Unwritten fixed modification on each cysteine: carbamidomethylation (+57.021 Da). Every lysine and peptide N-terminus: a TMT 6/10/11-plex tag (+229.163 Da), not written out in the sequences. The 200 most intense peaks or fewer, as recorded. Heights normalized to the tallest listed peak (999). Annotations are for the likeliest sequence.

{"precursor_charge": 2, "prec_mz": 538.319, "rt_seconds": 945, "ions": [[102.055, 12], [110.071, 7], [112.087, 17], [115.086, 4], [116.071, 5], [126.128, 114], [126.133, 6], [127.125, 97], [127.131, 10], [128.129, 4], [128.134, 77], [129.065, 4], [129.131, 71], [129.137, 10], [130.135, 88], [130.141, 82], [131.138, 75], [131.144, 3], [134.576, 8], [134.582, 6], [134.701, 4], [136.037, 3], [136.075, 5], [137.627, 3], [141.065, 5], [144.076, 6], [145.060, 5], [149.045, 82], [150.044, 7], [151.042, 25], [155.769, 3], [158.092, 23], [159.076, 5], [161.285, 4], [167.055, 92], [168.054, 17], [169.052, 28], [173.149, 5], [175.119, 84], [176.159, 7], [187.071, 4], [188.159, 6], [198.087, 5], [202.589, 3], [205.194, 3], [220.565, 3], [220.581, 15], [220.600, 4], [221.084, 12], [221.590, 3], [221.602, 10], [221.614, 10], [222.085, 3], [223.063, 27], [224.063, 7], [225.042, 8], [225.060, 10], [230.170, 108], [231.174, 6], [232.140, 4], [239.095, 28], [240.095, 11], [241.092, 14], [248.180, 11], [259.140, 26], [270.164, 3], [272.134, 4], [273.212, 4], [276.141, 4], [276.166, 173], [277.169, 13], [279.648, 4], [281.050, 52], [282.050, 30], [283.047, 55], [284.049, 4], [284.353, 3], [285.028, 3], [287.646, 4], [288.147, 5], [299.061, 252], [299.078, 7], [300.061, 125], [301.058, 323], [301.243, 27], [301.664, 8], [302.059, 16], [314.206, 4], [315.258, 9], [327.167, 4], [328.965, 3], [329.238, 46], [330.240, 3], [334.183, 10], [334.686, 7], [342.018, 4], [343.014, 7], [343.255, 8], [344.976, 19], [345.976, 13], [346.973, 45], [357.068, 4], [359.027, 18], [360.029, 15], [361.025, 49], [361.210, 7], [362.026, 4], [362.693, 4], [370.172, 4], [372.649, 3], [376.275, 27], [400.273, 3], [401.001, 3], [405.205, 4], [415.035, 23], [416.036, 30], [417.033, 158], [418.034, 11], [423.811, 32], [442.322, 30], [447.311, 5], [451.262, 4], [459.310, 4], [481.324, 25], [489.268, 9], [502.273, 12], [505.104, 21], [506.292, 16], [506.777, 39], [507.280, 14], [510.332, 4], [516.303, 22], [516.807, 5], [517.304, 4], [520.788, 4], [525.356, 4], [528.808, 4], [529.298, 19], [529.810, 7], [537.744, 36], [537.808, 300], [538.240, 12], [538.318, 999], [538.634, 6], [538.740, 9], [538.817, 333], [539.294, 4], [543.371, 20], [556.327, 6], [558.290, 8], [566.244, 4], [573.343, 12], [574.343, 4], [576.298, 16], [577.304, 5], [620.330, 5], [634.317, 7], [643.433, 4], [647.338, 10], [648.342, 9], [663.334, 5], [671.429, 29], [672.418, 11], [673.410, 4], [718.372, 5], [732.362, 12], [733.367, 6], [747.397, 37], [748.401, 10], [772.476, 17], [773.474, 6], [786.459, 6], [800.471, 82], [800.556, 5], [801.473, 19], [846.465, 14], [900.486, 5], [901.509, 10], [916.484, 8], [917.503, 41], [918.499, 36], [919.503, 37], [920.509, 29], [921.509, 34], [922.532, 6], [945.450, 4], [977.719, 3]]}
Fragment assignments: 102.06 = Imm-E, 112.09 = Imm-R-NH3, 126.13 = reporter, 126.13 = reporter, 127.13 = reporter, 127.13 = reporter, 128.13 = reporter, 128.13 = reporter, 129.13 = reporter, 129.14 = reporter, 130.14 = reporter, 130.14 = reporter, 131.14 = reporter, 131.14 = reporter, 158.09 = y1-NH3+, 175.12 = y1+, 230.17 = tag ion, 231.17 = tag ion 13C, 259.14 = y2-NH3+, 276.17 = y2+, 277.17 = y2+ 13C, 301.24 = a1+, 329.24 = b1+, 330.24 = b1+ 13C, 405.21 = y3+, 442.32 = b2+, 525.36 = b3-H2O+, 529.81 = prec-NH3++, 538.32 = prec++, 538.82 = prec++ 13C, 543.37 = b3+, 634.32 = y5+, 643.43 = a4+, 671.43 = b4+, 747.40 = y6+, 748.40 = y6+ 13C, 772.48 = a5+, 773.47 = a5+ 13C, 800.47 = b5+, 801.47 = b5+ 13C
Rank 1: VITQETR - firm
Formula: C43[13C]4H83N12[15N]O15; Matched intensity: 49%; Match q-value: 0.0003; Protein match: Ketol-acid reductoisomerase (NADP(+)) (ilvC, A0A6P1ZGI2); Residues: 264-270; Taxon: Oceanidesulfovibrio marinus; Measured neutral mass: 1074.623 Da; Stretches of unproven order: none
Likely also present: LTEVNNR, charge 2, m/z 537.81; its peaks: 502.27 = y4+, 573.34 = b3+, 732.36 = y6+, 786.46 = b5+

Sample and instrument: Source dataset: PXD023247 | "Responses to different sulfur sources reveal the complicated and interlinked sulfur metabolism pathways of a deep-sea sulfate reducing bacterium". Organism of origin: Oceanidesulfovibrio marinus. The digesting enzyme was trypsin. Measured on Q Exactive Plus (HCD).